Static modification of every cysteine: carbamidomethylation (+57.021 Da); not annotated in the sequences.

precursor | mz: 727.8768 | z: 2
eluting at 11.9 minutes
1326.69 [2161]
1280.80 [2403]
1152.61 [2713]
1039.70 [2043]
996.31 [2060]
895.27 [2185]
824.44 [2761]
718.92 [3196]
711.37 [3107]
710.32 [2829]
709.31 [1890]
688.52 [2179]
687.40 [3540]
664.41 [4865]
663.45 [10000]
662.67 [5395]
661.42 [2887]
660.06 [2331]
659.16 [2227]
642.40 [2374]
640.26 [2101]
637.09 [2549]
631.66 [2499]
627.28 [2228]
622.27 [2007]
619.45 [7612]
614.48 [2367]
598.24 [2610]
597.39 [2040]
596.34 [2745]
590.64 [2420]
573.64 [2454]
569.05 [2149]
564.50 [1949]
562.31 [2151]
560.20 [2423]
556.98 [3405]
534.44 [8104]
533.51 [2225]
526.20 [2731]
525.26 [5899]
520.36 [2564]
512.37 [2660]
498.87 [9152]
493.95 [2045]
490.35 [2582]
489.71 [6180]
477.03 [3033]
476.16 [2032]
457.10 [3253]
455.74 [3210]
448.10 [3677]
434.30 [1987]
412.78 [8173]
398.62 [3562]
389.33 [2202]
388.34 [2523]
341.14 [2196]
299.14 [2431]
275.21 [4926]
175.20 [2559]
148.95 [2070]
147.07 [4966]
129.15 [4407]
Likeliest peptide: TREHYHATALGAK (strong, 90%); TERHYHATALGAK (very weak, 10%)
Modifications: none; Theoretical neutral mass: 1453.7426 Da; Matched intensity: 34%; Backbone bonds with an ion: 8 of 12; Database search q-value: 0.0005; Source protein: RNA polymerase II subunit A C-terminal domain phosphatase (CTDP1, Q9Y5B0); Residues: 654-666; Taxon: Homo sapiens
Interpreted peaks for the leading candidate:
1326.69 [2161] = ?
1280.80 [2403] = ?
1152.61 [2713] = ?
1039.70 [2043] = ?
996.31 [2060] = b8
895.27 [2185] = b7
824.44 [2761] = b6
718.92 [3196] = precursor-H2O 2+
711.37 [3107] = ?
710.32 [2829] = ?
709.31 [1890] = ?
688.52 [2179] = ?
687.40 [3540] = b5
664.41 [4865] = ?
663.45 [10000] = ?
662.67 [5395] = ?
661.42 [2887] = ?
660.06 [2331] = ?
659.16 [2227] = ?
642.40 [2374] = ?
640.26 [2101] = ?
637.09 [2549] = ?
631.66 [2499] = y7
627.28 [2228] = ?
622.27 [2007] = ?
619.45 [7612] = b11 2+
614.48 [2367] = y7-NH3
598.24 [2610] = ?
597.39 [2040] = ?
596.34 [2745] = ?
590.64 [2420] = ?
573.64 [2454] = ?
569.05 [2149] = ?
564.50 [1949] = ?
562.31 [2151] = ?
560.20 [2423] = y6
556.98 [3405] = ?
534.44 [8104] = b9 2+
533.51 [2225] = ?
526.20 [2731] = ?
525.26 [5899] = ?
520.36 [2564] = ?
512.37 [2660] = ?
498.87 [9152] = b8 2+
493.95 [2045] = ?
490.35 [2582] = ?
489.71 [6180] = ?
477.03 [3033] = ?
476.16 [2032] = ?
457.10 [3253] = ?
455.74 [3210] = ?
448.10 [3677] = ?
434.30 [1987] = ?
412.78 [8173] = b6 2+
398.62 [3562] = ?
389.33 [2202] = ?
388.34 [2523] = y4
341.14 [2196] = ?
299.14 [2431] = ?
275.21 [4926] = y3
175.20 [2559] = ?
148.95 [2070] = ?
147.07 [4966] = y1
129.15 [4407] = y1-H2O

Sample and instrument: The sample analysed here came from Homo sapiens. Experimental condition: run type: fraction series; strain: HCCLM3; material: cultured cells; health: hepatocellular carcinoma; medium: DMEM with 10% fetal bovine serum; extract: whole-cell lysate tryptic peptides, high-pH reversed-phase fractionated; fraction: 3. The protease used was trypsin. Instrument: Q Exactive HF (fragmentation by HCD). Low-resolution MS/MS; allow 0.5 m/z on fragment masses.